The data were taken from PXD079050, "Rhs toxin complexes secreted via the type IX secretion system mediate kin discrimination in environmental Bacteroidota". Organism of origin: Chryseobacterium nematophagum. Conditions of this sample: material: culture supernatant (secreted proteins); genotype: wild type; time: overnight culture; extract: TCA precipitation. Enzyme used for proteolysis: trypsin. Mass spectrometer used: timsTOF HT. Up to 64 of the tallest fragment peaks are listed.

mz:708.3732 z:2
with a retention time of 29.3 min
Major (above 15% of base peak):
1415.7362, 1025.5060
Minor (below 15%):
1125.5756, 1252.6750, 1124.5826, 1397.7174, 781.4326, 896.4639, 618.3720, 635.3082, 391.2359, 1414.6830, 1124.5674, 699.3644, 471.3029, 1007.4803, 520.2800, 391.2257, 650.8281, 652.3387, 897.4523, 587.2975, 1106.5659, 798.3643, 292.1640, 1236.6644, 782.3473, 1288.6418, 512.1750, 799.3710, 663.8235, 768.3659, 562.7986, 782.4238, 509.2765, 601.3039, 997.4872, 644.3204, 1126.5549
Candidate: YKVEDYFARPK
How sure: 99%
PTMs: none | Chemical formula: C67H98N16O18 | Explained intensity: 76% | Bonds covered: 7 of 10 | Neutral mass: 1414.732 Da | Order not fixed by the main ion series: A8-K11
Marked peaks: b2 at 292.1640 | y6++ at 391.2257 | b3 at 391.2359 | y4 at 471.3029 | b4 at 520.2800 | y9++ at 562.7986 | y5 at 618.3720 | b5 at 635.3082 | p-H2O++ at 699.3644 | y6 at 781.4326 | b6 at 798.3643 | b6 isotope at 799.3710 | y7 at 896.4639 | y8-H2O at 1007.4803 | y8 at 1025.5060 | y9-H2O at 1106.5659 | y9 at 1124.5674 | y10 at 1252.6750 | p at 1415.7362